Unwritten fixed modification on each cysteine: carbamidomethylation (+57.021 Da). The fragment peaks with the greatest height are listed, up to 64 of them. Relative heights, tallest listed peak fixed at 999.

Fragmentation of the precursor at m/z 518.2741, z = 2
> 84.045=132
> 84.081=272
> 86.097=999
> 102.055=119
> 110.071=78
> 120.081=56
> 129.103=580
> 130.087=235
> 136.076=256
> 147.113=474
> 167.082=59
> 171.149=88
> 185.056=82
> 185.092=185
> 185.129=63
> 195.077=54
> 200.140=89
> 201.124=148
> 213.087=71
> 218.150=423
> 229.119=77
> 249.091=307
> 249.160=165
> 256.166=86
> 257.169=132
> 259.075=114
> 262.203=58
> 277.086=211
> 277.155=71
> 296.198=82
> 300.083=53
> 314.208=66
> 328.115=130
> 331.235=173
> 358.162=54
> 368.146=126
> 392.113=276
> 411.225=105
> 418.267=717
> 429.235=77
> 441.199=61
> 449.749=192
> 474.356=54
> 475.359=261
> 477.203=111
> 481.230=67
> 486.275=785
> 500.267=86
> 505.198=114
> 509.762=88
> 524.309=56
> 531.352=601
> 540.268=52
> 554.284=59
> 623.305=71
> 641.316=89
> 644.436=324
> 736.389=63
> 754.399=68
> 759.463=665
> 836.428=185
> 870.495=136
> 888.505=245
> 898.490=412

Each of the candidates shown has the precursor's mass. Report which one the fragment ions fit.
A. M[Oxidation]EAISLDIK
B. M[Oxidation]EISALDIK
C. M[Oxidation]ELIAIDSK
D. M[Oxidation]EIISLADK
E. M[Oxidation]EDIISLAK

M[Oxidation]EDIISLAK (E). Match counts for b and y ions: 4 for A, 5 for B, 4 for C, 4 for D and 11 for E.

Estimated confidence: almost certain
Peak assignments: 84.045 is immonium E-H2O; 84.081 is immonium K-NH3; 86.097 is immonium L/I; 102.055 is immonium E; 129.103 is y(1)-H2O; 130.087 is y(1)-NH3; 147.113 is y(1); 185.129 is internal LA; 200.140 is y(2)-H2O; 201.124 is y(2)-NH3; 213.087 is b(2)-CH4SO; 218.150 is y(2); 229.119 is internal DI; 249.091 is a(2); 259.075 is b(2)-H2O; 277.086 is b(2); 314.208 is y(3)-NH3; 328.115 is b(3)-CH4SO; 331.235 is y(3); 358.162 is internal EDI; 392.113 is b(3); 418.267 is y(4); 429.235 is internal DIIS; 441.199 is b(4)-CH4SO; 477.203 is a(4); 486.275 is p-CH4SO++; 505.198 is b(4); 509.762 is p-NH3++; 531.352 is y(5); 554.284 is b(5)-CH4SO; 641.316 is b(6)-CH4SO; 644.436 is y(6); 754.399 is b(7)-CH4SO; 759.463 is y(7); 870.495 is y(8)-H2O; 888.505 is y(8)